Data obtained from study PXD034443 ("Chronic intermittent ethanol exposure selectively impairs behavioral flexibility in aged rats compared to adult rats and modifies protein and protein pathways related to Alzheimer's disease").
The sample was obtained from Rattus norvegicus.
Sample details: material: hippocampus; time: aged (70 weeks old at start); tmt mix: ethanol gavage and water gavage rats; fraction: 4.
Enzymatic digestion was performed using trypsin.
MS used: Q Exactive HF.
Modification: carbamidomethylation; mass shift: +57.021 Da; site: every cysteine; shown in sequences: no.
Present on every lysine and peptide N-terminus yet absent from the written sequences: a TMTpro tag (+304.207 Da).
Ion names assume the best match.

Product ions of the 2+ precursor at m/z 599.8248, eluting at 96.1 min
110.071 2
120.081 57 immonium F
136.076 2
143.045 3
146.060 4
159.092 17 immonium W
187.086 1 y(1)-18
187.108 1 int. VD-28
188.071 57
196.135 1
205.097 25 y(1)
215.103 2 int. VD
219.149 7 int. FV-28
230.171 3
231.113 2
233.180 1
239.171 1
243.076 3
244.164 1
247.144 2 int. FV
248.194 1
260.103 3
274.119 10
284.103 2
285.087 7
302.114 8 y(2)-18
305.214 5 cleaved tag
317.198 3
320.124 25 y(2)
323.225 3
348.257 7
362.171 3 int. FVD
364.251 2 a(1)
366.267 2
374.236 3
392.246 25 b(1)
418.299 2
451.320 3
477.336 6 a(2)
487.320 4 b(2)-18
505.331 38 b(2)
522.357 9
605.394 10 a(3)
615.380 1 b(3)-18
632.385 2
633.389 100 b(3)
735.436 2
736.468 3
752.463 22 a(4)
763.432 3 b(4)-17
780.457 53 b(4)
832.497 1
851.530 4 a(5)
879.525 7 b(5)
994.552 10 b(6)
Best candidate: SIQFVDW 99%
Chemical formula: C51[13C]7H84N10[15N]2O15
Error: -0.3 ppm
Bonds covered: 6 of 6
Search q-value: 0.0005
Peptide ends: one end was not made by the enzyme
Stretches of unproven order: none